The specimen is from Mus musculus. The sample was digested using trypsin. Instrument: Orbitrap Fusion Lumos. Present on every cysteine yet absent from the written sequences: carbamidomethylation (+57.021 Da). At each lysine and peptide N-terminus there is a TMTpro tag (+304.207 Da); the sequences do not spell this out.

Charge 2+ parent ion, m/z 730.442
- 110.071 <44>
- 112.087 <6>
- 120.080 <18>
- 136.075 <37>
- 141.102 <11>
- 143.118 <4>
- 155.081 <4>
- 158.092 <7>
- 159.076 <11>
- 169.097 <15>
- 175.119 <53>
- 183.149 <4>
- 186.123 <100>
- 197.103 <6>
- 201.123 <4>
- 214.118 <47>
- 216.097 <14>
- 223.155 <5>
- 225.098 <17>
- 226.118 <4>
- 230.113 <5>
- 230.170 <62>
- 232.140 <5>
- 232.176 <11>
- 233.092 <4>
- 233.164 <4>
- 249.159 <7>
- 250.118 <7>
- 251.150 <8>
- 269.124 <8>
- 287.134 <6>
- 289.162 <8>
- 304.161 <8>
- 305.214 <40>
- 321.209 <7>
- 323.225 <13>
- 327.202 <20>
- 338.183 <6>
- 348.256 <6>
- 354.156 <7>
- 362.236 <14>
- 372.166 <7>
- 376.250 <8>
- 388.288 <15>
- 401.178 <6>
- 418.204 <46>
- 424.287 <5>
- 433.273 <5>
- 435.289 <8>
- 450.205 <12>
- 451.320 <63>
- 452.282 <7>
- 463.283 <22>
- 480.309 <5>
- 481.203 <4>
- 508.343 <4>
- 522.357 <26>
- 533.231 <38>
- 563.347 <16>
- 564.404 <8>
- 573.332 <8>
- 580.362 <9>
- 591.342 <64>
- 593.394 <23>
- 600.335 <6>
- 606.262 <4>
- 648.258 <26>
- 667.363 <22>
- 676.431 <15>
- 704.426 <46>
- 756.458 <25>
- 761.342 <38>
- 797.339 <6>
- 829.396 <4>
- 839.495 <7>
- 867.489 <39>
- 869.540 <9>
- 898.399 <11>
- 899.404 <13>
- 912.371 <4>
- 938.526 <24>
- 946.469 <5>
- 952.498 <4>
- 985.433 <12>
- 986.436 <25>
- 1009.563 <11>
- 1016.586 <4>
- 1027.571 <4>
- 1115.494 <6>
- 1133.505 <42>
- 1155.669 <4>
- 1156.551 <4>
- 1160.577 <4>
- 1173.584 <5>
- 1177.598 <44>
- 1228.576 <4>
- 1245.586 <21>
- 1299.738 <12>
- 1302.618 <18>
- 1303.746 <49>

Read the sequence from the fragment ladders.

Precursor record: m/z 730.442 | charge 2+ | neutral mass 1458.869 Da.

y series, reading in from the C-terminus, initial value water plus a proton (19.018):
y1 451.320: +432.302 = K(+304.21)
y2 522.357: +71.037 = A
y3 593.394: +71.037 = A
y4 756.458: +163.064 = Y
y5 869.540: +113.082 = L/I
Gap from the last y ion to MH+: 590.34 = residues not identified by this step

For the b series, read from the N-terminus and start from a proton (1.007):
b1 362.236: +361.229 = G with the terminal +304.21
b2 463.283: +101.047 = T
b3 591.342: +128.059 = Q
b4 704.426: +113.084 = L/I
b5 867.489: +163.063 = Y
b6 938.526: +71.037 = A
b7 1009.563: +71.037 = A
From the last b ion to the whole peptide (MH+, less water): 432.30 = K(+304.21)

Peptide match GTQIYAAK; calc. mass 1458.869 Da. The masses do not tell L from I, so that choice is not read from the ladders.

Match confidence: 99%
Labelled peaks:
y1+: 451.320
y2+: 522.357
y3+: 593.394
y4+: 756.458
y5+: 869.540
b1+: 362.236
b2+: 463.283
b3+: 591.342
b4+: 704.426
b5+: 867.489
b6+: 938.526
b7+: 1009.563
b3-H2O+: 573.332
a2+: 435.289
a3+: 563.347
a4+: 676.431
a5+: 839.495
imm(Y): 136.075
tag ion: 305.214